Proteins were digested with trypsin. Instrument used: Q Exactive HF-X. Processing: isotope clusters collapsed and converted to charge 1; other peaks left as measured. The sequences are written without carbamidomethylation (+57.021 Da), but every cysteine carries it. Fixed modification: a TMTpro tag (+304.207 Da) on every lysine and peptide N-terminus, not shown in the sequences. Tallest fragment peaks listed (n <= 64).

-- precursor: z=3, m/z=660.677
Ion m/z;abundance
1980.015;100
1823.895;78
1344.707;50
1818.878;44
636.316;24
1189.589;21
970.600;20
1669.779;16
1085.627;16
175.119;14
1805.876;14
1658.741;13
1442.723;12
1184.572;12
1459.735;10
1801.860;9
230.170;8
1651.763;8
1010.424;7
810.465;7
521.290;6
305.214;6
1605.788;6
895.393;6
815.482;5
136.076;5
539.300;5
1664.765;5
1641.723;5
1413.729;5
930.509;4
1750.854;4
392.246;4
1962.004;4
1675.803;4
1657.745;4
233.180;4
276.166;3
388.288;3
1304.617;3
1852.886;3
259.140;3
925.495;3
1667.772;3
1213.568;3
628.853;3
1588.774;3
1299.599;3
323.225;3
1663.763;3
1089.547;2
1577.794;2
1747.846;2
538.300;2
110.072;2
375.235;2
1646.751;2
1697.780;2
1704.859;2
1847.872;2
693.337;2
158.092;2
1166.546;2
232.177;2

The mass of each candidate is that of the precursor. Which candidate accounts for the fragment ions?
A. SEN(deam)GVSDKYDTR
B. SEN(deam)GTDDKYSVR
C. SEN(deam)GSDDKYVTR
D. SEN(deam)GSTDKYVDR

Answer: C (SEN(deam)GSDDKYVTR). How many b and y ions does each candidate match? 11 for A, 9 for B, 18 for C and 9 for D.

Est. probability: 99%
Labelled peaks:
y1: 175.119
y2: 276.166
y3: 375.235
y4: 538.300
y5: 970.600
y6: 1085.627
y9: 1344.707
y10: 1459.735
y11: 1588.774
b1: 392.246
b2: 521.290
b3: 636.316
b4: 693.337
b6: 895.393
b7: 1010.424
b8: 1442.723
b9: 1605.788
b10: 1704.859
y1-NH3: 158.092
y2-NH3: 259.140
a9: 1577.794
p: 1980.015
internal DKYV: 810.465
Y immonium: 136.076
intact tag: 305.214